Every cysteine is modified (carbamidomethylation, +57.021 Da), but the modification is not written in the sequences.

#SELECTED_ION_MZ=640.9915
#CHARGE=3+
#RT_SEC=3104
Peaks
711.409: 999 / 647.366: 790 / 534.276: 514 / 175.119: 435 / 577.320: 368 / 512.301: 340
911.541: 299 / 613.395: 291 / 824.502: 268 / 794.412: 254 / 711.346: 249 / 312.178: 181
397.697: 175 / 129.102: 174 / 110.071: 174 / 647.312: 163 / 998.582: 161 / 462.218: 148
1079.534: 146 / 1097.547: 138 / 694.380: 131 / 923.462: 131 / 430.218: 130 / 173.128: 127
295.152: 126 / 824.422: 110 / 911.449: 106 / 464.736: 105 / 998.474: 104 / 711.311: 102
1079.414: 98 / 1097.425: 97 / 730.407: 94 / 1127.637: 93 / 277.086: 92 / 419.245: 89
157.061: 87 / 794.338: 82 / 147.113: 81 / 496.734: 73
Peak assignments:
mz,ion
175.119,y1
312.178,y2
419.245,b3
397.697,b6²⁺
462.218,b7²⁺
295.152,y2-NH3
496.734,b8-H2O²⁺
110.071,H immonium
Match: RYVDLM[Oxidation]ESSIAQSIHR
Match probability: 90%
Modifications: oxidation on M6
Monoisotopic mass: 1919.9523 Da
Precursor mass error: +0.2 ppm
Bonds covered: 5 of 15
Precursor neutral mass: 1919.953 Da

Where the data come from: Species sampled: Homo sapiens. The sample: clinical group: histologically normal; time: adult; material: frontal cortex; extract: basic reversed-phase peptide fractionation; method: basic reversed-phase fractionation, LTQ Orbitrap Elite; fraction: 13. Dissociation method: HCD.